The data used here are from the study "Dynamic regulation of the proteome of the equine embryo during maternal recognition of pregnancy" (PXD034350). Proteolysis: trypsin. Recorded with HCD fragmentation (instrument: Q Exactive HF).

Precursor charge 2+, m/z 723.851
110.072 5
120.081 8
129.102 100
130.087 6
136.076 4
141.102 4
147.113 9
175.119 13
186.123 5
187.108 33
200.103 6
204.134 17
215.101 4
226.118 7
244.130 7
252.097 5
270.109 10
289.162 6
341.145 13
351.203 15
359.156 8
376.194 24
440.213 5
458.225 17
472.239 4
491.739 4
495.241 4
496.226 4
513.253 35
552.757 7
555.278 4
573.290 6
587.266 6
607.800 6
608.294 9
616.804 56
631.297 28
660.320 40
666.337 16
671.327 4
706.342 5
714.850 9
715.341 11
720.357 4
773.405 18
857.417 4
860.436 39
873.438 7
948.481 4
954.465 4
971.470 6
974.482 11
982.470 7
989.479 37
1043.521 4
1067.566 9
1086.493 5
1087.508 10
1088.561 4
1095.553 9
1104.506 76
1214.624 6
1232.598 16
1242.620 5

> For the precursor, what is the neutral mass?
(m/z − 1.00728) × 2 = 1445.687 Da.

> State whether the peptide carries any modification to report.
No.

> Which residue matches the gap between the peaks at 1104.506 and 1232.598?
The residue matching the gap of 128.092 is lysine (K), residue mass 128.095.

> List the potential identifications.
DVKDESLFHSNR - 99%

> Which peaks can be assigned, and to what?
175.119 y1
289.162 y2
376.194 y3
513.253 y4
660.320 y5
773.405 y6
860.436 y7
989.479 y8
495.241 y8^2
1104.506 y9
552.757 y9^2
1232.598 y10
616.804 y10^2
666.337 y11^2
215.101 b2
458.225 b4
587.266 b5
496.226 y4-17
971.470 y8-18
1086.493 y9-18
607.800 y10-18^2
608.294 y10-17^2
440.213 b4-18
187.108 a2
714.850 precursor-18^2
715.341 precursor-17^2
244.130 internal KD
472.239 internal VKDE
110.072 immonium H
120.081 immonium F

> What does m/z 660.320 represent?
The peak at m/z 660.320 comes from y5, that is, the last 5 residues (FHSNR), charge 1+.

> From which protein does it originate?
Epithelial cell adhesion molecule (EPCAM, F6R6Z6), residues 216 to 227.

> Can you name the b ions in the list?
b2, b4 and b5.